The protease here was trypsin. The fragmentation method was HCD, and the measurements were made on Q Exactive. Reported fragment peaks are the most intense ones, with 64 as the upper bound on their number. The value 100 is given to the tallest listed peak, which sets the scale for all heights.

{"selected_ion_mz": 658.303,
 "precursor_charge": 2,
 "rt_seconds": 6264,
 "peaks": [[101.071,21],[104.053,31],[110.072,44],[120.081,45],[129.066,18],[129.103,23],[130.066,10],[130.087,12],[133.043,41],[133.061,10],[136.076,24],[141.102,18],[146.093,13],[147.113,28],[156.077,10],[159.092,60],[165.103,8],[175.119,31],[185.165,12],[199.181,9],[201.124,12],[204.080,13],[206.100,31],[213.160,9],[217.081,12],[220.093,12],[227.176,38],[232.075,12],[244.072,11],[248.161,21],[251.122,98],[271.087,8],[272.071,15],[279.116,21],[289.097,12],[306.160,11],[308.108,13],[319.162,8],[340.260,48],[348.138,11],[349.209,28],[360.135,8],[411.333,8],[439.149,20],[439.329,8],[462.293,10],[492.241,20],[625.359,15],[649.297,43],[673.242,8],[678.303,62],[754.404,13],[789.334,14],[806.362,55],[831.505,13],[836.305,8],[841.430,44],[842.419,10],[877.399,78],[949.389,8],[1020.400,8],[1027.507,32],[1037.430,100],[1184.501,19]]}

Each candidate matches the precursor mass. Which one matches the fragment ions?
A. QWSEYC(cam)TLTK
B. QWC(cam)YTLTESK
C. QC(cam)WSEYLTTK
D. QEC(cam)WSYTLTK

Candidate C, QC(cam)WSEYLTTK. Ion types: b and y; matched: 3 for A, 2 for B, 9 for C and 4 for D.

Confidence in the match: 99%
Ion assignments:
159.092  imm W
841.430  y7
649.297  prec-H2O^2+
133.043  imm C(cam)
1027.507  y8
147.113  y1
349.209  y3
136.076  imm Y
129.103  y1-H2O
101.071  a1
248.161  y2
625.359  y5
272.071  b2-NH3
754.404  y6
130.087  y1-NH3
289.097  b2
462.293  y4
673.242  b5-H2O
949.389  b7-H2O
836.305  b6-H2O
271.087  b2-H2O